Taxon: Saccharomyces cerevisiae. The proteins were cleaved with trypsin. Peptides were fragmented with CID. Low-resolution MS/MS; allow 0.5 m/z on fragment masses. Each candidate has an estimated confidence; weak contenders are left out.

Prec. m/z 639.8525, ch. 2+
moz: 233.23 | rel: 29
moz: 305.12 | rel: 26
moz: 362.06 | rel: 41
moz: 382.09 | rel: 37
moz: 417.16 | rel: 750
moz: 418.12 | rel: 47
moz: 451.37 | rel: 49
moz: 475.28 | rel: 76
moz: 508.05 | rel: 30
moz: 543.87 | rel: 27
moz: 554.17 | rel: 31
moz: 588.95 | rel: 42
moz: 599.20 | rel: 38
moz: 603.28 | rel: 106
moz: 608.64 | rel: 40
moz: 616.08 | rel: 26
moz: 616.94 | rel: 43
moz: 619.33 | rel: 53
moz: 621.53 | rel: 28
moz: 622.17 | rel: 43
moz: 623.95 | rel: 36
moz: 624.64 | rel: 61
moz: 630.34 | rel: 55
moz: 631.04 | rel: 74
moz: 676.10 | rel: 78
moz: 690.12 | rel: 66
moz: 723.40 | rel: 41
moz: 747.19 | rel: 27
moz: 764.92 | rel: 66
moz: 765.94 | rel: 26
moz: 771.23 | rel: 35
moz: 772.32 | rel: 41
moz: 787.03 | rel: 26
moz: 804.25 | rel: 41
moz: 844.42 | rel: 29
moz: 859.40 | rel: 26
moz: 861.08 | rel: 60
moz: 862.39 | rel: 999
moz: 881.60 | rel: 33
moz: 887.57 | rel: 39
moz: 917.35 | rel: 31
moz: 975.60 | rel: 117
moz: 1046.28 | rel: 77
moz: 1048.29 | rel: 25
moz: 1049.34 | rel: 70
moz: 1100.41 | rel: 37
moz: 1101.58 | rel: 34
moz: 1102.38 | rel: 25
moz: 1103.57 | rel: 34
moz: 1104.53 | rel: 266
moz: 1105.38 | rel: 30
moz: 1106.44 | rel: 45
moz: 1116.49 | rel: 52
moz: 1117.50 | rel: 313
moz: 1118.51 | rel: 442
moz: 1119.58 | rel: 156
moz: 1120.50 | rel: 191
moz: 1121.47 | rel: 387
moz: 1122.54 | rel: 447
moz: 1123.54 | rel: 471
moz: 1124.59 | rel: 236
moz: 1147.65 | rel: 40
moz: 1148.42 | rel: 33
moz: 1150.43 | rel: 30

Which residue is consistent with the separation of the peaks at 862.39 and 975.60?
A difference of 113.21 is observed; it matches leucine or isoleucine (L/I), residue mass 113.08.

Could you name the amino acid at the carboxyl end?
Arginine, written R.

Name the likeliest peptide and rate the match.
[iTRAQ8plex]-GLQSGDLER
Assignment confidence: near certain, 99%

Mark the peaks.
m/z 862.39: b6+
m/z 417.16: y3+
m/z 1104.53: b8+
m/z 975.60: b7+
m/z 603.28: b3+
m/z 475.28: b2+
m/z 418.12: y3+ isotope
m/z 804.25: y7+
m/z 917.35: y8+
m/z 1105.38: b8+ isotope
m/z 844.42: b6-H2O+

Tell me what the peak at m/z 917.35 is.
m/z 917.35 is y8+: the last 8 residues (LQSGDLER), charge 1+.

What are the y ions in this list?
y3, y7 and y8.

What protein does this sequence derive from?
Nucleolar protein 56 (NOP56, Q12460), residues 141 to 149.